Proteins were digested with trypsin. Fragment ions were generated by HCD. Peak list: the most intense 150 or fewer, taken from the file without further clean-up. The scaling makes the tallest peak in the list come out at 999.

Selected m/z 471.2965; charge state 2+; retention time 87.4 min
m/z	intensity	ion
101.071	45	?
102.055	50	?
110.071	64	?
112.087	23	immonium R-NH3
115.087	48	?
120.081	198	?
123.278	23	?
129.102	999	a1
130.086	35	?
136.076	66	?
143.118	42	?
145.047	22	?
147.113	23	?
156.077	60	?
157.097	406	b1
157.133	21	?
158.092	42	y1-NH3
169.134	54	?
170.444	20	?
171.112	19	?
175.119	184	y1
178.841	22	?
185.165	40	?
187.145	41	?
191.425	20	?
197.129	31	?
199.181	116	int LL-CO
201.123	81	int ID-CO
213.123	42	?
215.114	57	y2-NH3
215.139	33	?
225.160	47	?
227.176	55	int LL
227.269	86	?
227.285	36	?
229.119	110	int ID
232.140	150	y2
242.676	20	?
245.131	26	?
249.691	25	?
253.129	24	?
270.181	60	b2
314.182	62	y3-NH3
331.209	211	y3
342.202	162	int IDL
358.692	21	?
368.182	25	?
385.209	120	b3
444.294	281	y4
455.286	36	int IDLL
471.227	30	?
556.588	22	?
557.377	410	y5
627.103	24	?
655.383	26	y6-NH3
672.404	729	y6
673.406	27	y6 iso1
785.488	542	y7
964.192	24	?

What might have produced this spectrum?
1) [Carbamyl]-IIDLLVGR (prob. 90%)

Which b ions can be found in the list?
b1, b2 and b3.

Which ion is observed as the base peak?
You are looking at a1 at m/z 129.102, which corresponds to the first residue (I), charge 1+, minus CO.